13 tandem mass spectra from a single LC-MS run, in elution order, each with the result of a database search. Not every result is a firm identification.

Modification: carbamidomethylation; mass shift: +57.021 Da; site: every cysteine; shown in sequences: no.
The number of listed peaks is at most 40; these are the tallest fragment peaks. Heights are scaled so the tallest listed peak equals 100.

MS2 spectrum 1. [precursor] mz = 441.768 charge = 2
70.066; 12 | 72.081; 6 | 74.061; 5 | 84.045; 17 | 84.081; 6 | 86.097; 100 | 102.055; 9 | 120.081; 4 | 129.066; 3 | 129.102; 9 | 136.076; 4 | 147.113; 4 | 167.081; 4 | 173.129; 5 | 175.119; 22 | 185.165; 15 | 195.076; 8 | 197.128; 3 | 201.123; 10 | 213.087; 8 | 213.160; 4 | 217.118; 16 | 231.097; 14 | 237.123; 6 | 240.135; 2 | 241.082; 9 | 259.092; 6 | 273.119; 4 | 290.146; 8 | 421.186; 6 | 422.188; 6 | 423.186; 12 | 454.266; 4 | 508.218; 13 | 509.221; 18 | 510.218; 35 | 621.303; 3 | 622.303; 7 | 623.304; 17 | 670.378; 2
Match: none found

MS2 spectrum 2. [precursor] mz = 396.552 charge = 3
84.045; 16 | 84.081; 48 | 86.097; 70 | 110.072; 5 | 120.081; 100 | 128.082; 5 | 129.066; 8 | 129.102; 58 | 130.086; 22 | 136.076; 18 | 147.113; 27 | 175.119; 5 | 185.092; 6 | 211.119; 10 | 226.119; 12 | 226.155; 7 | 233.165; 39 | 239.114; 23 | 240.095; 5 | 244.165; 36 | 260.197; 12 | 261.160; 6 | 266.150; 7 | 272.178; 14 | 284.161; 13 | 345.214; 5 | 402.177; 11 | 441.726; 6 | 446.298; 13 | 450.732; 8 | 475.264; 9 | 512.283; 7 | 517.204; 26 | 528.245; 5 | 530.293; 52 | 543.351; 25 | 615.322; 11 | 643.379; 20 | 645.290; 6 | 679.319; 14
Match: QQYD(-18.01)KPSVLK
Chance of being right: 0.80
Ions assigned: 147.11: y1, 260.20: y2, 446.30: y4, 543.35: y5, 272.18: y5++, 530.29: y9++, 517.20: b4, 129.10: y1-H2O, 130.09: y1-NH3, 239.11: b2-H2O, 240.10: b2-NH3, 402.18: b3-H2O, 185.09: int PS, 226.12: int D(-18.01)K, 226.16: int KP, 266.15: int PSV-H2O, 284.16: int PSV, 84.05: imm Q-NH3, 84.08: imm K-NH3, 86.10: imm L/I, 136.08: imm Y

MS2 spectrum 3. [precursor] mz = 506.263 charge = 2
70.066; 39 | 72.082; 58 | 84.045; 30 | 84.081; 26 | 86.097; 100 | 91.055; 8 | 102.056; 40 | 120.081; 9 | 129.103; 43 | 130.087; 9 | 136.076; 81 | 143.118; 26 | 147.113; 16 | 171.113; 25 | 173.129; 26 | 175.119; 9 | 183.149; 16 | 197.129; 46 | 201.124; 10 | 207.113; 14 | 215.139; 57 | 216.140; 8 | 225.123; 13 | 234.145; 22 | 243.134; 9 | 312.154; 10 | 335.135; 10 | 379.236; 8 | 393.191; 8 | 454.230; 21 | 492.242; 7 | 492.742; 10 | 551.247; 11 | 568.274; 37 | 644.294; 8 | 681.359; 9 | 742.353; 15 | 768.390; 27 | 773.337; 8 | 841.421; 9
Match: ELSLNGYSK via the M+1 peak
Chance of being right: 0.90
Formula: C44H71N11O16
Ions assigned: 147.11: y1, 234.15: y2, 454.23: y4, 568.27: y5, 681.36: y6, 768.39: y7, 243.13: b2, 129.10: y1-H2O, 130.09: y1-NH3, 551.25: y5-NH3, 225.12: b2-H2O, 312.15: b3-H2O, 102.06: a1, 215.14: a2, 173.13: int LS-CO, 201.12: int LS, 335.14: int NGY, 84.05: imm E-H2O, 84.08: imm K-NH3, 86.10: imm L/I, 136.08: imm Y

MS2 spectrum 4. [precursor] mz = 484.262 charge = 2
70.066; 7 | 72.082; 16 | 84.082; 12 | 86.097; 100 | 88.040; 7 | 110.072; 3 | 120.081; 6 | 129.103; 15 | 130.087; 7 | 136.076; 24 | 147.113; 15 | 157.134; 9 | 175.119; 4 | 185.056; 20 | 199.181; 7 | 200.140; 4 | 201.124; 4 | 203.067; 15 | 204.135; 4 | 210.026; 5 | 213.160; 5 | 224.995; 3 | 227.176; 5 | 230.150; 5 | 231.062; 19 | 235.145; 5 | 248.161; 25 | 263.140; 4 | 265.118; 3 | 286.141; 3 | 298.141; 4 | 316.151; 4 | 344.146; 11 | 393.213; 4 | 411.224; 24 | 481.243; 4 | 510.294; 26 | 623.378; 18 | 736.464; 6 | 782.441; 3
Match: DDLIVYTK via the M+1 peak
Chance of being right: 0.99
Formula: C44H71N9O15 | Protein match: Carboxyl-protease (ctp, D8DXM1)
Ions assigned: 147.11: y1, 248.16: y2, 411.22: y3, 510.29: y4, 623.38: y5, 736.46: y6, 231.06: b2, 344.15: b3, 129.10: y1-H2O, 130.09: y1-NH3, 230.15: y2-H2O, 393.21: y3-H2O, 88.04: a1, 203.07: a2, 316.15: a3, 199.18: int LI-CO, 213.16: int IV, 227.18: int LI, 235.15: int VY-CO, 263.14: int VY, 265.12: int YT, 72.08: imm V, 84.08: imm K-NH3, 86.10: imm L/I, 136.08: imm Y

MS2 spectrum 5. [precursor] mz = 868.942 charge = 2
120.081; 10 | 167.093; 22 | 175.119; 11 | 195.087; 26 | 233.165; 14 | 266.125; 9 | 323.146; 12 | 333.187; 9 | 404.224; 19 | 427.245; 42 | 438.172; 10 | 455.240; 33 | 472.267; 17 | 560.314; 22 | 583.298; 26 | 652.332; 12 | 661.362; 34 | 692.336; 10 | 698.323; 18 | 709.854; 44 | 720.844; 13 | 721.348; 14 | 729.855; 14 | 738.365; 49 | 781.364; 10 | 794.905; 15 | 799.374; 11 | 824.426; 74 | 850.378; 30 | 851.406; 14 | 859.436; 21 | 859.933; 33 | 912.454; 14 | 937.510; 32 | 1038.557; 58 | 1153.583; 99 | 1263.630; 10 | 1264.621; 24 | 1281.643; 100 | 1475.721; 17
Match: FLGHQDTIYTGVAGTR via the M+1 peak
Chance of being right: 0.99
Formula: C77H118N22O24 | Protein match: Pectinesterase (PBR_0733, D8DT54)
Ions assigned: 175.12: y1, 333.19: y3, 404.22: y4, 560.31: y6, 661.36: y7, 824.43: y8, 937.51: y9, 1038.56: y10, 1153.58: y11, 1281.64: y12, 709.85: y13++, 1475.72: y14, 738.37: y14++, 794.91: y15++, 455.24: b4, 583.30: b5, 698.32: b6, 799.37: b7, 912.45: b8, 1263.63: y12-H2O, 1264.62: y12-NH3, 729.86: y14-NH3++, 781.36: b7-H2O, 233.17: a2, 427.25: a4, 859.44: prec-H2O++, 859.93: prec-NH3++, 167.09: int GH-CO, 195.09: int GH, 266.13: int HQ, 323.15: int GHQ, 438.17: int GHQD, 120.08: imm F

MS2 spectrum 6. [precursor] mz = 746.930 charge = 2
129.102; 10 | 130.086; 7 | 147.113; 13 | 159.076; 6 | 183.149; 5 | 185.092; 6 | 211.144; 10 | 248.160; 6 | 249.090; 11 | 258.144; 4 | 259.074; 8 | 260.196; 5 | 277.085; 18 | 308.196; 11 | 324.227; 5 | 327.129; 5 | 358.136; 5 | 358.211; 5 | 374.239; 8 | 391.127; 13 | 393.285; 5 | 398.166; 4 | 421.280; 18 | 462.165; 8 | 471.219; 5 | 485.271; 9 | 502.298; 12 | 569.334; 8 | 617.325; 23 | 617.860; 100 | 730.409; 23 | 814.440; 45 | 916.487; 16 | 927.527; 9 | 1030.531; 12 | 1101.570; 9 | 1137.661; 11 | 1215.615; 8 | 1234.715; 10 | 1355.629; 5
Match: SAVPPIIPQNVQTK via the M+1 peak
Chance of being right: 0.99
Formula: C67H114N18O20 | Protein match: Zinc-ribbon domain-containing protein (PBR_1322, D8DWR6)
Ions assigned: 147.11: y1, 248.16: y2, 814.44: y7, 927.53: y8, 1137.66: y10, 569.33: y10++, 1234.72: y11, 617.86: y11++, 159.08: b2, 258.14: b3, 129.10: y1-H2O, 130.09: y1-NH3, 358.21: y3-H2O, 183.15: int PI-CO, 211.14: int PI, 308.20: int PPI, 324.23: int PII, 421.28: int PPII

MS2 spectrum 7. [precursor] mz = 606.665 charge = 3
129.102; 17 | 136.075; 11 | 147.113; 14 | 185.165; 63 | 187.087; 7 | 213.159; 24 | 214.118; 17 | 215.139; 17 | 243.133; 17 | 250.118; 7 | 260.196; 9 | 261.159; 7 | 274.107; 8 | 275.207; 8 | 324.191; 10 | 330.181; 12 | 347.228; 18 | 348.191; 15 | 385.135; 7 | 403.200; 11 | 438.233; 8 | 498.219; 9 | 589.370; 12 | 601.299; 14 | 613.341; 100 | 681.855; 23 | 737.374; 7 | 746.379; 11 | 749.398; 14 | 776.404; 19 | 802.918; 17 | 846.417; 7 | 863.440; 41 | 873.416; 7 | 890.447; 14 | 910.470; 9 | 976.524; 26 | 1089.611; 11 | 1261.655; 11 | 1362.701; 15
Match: VILETGDLLNCSNIKK via the M+1 peak
Chance of being right: 0.99
Formula: C78H137N21O26S | Protein match: Deoxyribose-phosphate aldolase (deoC, D8DXN3)
Ions assigned: 147.11: y1, 275.21: y2, 589.37: y5, 749.40: y6, 863.44: y7, 976.52: y8, 1089.61: y9, 1261.66: y11, 1362.70: y12, 681.86: y12++, 746.38: y13++, 802.92: y14++, 213.16: b2, 129.10: y1-H2O, 846.42: y7-NH3, 737.37: y13-H2O++, 185.17: a2, 215.14: int LE-CO, 243.13: int LE

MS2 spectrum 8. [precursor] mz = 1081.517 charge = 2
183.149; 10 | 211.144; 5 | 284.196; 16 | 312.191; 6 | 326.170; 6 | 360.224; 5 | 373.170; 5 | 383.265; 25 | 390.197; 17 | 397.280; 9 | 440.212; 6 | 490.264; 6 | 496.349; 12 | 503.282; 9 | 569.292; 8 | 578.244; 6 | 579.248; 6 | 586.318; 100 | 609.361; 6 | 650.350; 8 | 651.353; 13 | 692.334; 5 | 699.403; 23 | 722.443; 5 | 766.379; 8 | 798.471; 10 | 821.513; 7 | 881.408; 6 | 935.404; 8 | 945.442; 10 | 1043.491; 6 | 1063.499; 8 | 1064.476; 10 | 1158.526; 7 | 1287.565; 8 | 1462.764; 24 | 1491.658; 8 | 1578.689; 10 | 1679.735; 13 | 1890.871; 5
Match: ASIPITSGFEDTSTTYTNAGK via the M+1 peak
Chance of being right: 0.90
Formula: C93H145N23O36 | Protein match: TonB-dependent receptor, plug (PBR_0848, D8E0M3)
Ions assigned: 490.26: y5, 1043.49: y10, 1158.53: y11, 1287.57: y12, 1491.66: y14, 1578.69: y15, 1679.74: y16, 945.44: y18++

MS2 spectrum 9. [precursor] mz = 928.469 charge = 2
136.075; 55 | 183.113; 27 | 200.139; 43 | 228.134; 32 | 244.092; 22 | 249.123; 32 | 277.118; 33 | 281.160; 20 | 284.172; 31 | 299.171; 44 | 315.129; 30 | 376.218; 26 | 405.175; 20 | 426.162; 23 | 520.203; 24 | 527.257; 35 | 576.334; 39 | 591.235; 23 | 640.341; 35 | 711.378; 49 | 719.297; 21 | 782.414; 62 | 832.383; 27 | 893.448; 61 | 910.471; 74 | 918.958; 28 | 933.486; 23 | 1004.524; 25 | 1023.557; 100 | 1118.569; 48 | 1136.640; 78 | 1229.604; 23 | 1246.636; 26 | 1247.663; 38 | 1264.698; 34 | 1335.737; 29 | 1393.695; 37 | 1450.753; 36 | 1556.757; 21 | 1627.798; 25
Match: FEQDAQLIQAALNEHK via the M+1 peak
Chance of being right: 0.99
Formula: C81H127N23O27 | Protein match: Uncharacterized protein (PBR_1829, D8DUS7)
Ions assigned: 284.17: y2, 527.26: y4, 640.34: y5, 711.38: y6, 782.41: y7, 910.47: y8, 1023.56: y9, 1136.64: y10, 1264.70: y11, 1335.74: y12, 1450.75: y13, 277.12: b2, 405.18: b3, 520.20: b4, 591.24: b5, 719.30: b6, 832.38: b7, 893.45: y8-NH3, 1247.66: y11-NH3, 249.12: a2, 918.96: prec-H2O++, 200.14: int LN-CO, 228.13: int LN, 244.09: int QD, 299.17: int ALN, 315.13: int QDA

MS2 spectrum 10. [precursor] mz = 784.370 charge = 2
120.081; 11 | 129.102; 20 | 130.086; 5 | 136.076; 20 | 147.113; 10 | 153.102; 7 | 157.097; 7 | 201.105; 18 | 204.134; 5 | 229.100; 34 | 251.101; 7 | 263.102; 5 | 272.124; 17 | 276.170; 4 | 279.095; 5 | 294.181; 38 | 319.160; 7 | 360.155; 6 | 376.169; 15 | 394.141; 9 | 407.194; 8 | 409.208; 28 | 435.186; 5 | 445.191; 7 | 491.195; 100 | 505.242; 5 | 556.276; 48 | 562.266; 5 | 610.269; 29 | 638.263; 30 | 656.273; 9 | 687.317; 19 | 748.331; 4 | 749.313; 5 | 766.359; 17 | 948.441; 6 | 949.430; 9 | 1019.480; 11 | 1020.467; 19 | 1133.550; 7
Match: GVDYIASLDEWN(+0.98)GK
Chance of being right: 0.99
Formula: C70H102N16O25 | Protein match: Cephalosporin-C deacetylase (PBR_0355, D8DY06)
Ions assigned: 147.11: y1, 204.13: y2, 319.16: y3, 505.24: y4, 749.31: y6, 949.43: y8, 1020.47: y9, 1133.55: y10, 157.10: b2, 272.12: b3, 435.19: b4, 130.09: y1-NH3, 129.10: a2, 407.19: a4, 445.19: int SLDE, 136.08: imm Y

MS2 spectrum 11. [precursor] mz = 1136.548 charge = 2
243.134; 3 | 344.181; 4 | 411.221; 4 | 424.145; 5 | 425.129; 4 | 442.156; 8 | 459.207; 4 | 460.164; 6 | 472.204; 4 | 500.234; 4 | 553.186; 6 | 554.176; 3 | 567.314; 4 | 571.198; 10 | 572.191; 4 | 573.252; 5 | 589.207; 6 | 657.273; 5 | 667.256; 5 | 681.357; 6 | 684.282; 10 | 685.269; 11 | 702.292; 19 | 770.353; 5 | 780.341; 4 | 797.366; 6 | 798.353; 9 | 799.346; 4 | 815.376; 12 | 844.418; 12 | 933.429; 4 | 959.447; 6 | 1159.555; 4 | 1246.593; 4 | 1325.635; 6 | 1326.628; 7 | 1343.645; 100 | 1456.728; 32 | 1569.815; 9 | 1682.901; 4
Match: ENDTELIIPSSIDYNGVTYK via the M+1 peak
Chance of being right: 0.99
Formula: C100H155N23O37 | Protein match: Cell surface protein (PBR_2644, D8DX21)
Ions assigned: 411.22: y3, 567.31: y5, 681.36: y6, 844.42: y7, 959.45: y8, 1159.56: y10, 1246.59: y11, 1343.65: y12, 1456.73: y13, 1569.82: y14, 1682.90: y15, 460.16: b4, 589.21: b5, 702.29: b6, 815.38: b7, 1325.64: y12-H2O, 1326.63: y12-NH3, 442.16: b4-H2O, 571.20: b5-H2O, 572.19: b5-NH3, 684.28: b6-H2O, 685.27: b6-NH3, 797.37: b7-H2O, 798.35: b7-NH3, 243.13: int EL, 344.18: int TEL, 459.21: int DTEL, 500.23: int PSSID

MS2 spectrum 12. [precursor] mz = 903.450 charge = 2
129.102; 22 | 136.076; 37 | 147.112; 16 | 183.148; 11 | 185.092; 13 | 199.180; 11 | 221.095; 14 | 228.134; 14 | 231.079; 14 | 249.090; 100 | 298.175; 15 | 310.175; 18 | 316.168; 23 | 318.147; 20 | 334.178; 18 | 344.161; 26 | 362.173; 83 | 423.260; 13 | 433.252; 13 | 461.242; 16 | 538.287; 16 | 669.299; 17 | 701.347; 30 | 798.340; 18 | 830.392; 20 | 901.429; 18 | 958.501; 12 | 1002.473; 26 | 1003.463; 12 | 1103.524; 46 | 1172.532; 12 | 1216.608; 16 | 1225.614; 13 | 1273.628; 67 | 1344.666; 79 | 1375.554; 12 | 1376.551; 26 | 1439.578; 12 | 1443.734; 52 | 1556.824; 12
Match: M(+15.99)TIVAGLTTAEYDLYK via the M+1 peak
Chance of being right: 0.99
Formula: C81H129N17O27S | Protein match: 1,4-beta-D-endoglucanase (PBR_0367, D8DY18)
Ions assigned: 147.11: y1, 310.18: y2, 423.26: y3, 538.29: y4, 701.35: y5, 830.39: y6, 901.43: y7, 1002.47: y8, 1103.52: y9, 1216.61: y10, 1273.63: y11, 1344.67: y12, 1443.73: y13, 1556.82: y14, 249.09: b2, 362.17: b3, 461.24: b4, 129.10: y1-H2O, 185.09: b2-CH4SO, 231.08: b2-H2O, 298.18: b3-CH4SO, 344.16: b3-H2O, 221.10: a2, 334.18: a3, 228.13: int VAG, 136.08: imm Y

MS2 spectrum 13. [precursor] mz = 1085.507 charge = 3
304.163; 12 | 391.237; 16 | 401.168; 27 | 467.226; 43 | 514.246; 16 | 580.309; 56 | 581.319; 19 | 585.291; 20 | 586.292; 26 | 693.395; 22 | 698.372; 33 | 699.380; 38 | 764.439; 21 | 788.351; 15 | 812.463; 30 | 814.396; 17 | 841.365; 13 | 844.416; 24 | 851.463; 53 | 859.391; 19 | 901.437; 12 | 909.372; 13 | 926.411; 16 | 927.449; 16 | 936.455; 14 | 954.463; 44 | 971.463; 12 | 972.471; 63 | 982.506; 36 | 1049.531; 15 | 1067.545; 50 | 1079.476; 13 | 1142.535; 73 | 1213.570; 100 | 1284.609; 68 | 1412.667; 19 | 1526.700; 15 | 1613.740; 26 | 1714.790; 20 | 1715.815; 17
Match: AGYTAANNYGLQSNLTSNQAACMSAILYER via the M+2 peak
Chance of being right: 0.95
Formula: C137H214N40O48S2 | Protein match: RagB/SusD domain protein (PBR_1733, D8DW12)
Ions assigned: 304.16: y2, 467.23: y3, 580.31: y4, 693.40: y5, 851.46: y7, 982.51: y8, 1142.54: y9, 1213.57: y10, 1284.61: y11, 1412.67: y12, 1526.70: y13, 1613.74: y14, 1714.79: y15, 971.46: y17++, 909.37: b9-NH3, 1079.48: b11-NH3

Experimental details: Source species: Segatella baroniae B14. The sample: strain: B14; material: cells; medium: M2-B. The peptides result from digestion with trypsin. The fragmentation method was HCD, and the measurements were made on Q Exactive HF.